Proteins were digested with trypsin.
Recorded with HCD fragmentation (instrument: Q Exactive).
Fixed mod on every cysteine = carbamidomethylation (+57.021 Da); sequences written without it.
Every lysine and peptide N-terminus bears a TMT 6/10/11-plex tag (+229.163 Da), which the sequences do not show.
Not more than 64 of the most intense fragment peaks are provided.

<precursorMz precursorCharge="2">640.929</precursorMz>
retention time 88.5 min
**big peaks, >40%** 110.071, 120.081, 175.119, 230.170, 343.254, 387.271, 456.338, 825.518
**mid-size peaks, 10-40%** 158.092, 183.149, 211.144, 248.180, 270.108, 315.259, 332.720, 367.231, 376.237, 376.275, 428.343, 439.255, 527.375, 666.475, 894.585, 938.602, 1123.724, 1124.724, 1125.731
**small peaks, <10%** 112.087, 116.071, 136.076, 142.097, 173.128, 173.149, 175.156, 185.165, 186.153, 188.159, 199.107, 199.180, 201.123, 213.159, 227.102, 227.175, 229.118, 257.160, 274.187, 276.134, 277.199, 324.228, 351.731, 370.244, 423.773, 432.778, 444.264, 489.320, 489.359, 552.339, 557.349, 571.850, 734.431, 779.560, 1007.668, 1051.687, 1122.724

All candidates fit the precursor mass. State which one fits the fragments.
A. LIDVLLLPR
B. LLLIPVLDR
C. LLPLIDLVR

Selected: C, LLPLIDLVR.

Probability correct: 99%
Ion assignments: 112.087 (imm(R-NH3)), 158.092 (y1-NH3), 175.119 (y1), 183.149 (internal-LP-CO), 185.165 (internal-LV-CO), 199.180 (internal-LI-CO), 201.123 (internal-ID-CO), 211.144 (internal-LP), 213.159 (internal-LV), 227.175 (internal-LI), 229.118 (internal-ID), 230.170 (tag ion), 257.160 (y2-NH3), 274.187 (y2), 315.259 (a1), 324.228 (internal-LPL), 343.254 (b1), 370.244 (y3-NH3), 387.271 (y3), 428.343 (a2), 439.255 (internal-PLID), 456.338 (b2), 552.339 (internal-PLIDL), 666.475 (b4), 779.560 (b5), 825.518 (y7), 894.585 (b6), 938.602 (y8), 1007.668 (b7)